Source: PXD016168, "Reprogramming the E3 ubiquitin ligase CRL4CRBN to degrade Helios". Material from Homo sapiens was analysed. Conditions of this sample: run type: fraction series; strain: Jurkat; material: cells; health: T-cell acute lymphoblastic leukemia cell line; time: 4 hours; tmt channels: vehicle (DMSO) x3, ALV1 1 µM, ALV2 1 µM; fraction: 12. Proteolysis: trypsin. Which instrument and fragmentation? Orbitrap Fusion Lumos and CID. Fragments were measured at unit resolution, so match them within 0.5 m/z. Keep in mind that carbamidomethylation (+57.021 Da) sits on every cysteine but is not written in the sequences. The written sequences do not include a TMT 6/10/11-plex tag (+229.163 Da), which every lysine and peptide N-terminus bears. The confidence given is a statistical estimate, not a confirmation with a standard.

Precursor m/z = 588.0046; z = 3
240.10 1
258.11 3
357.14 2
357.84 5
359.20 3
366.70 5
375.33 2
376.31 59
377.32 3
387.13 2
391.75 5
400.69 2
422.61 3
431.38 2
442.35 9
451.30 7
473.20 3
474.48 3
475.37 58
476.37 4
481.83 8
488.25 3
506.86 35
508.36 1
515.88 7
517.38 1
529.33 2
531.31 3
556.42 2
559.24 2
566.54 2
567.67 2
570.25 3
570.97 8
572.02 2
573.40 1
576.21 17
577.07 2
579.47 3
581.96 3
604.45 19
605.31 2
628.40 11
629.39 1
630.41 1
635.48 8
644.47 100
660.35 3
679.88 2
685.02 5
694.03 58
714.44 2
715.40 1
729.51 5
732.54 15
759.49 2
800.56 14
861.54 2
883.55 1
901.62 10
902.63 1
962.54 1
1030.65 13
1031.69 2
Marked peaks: 376.31 y(1) | 475.37 y(2) | 604.45 y(3) | 732.54 y(4) | 861.54 y(5) | 431.38 y(5)++ | 481.83 y(6)++ | 359.20 b(1) | 529.33 b(3) | 628.40 b(4) | 729.51 b(5) | 800.56 b(6) | 901.62 b(7) | 451.30 b(7)++ | 1030.65 b(8) | 515.88 b(8)++ | 644.47 b(10)++ | 694.03 b(11)++ | 714.44 y(4)-H2O | 442.35 b(7)-H2O++ | 506.86 b(8)-H2O++ | 570.97 b(9)-H2O++ | 635.48 b(10)-H2O++ | 685.02 b(11)-H2O++ | 377.32 y(1) isotope | 476.37 y(2) isotope | 605.31 y(3) isotope | 629.39 b(4) isotope | 715.40 y(4)-H2O isotope | 902.63 b(7) isotope | 1031.69 b(8) isotope
Best match: EGIVTATEQEVK (secure)
Molecular formula: C71[13C]8H134N16[15N]2O26
Calculated monoisotopic mass: 1760.9926 Da
Precursor mass error: -0.3 ppm
Bond coverage: 10 of 11
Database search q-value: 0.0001
Protein match: Heat shock protein 75 kDa, mitochondrial (TRAP1, Q12931)
Species: Homo sapiens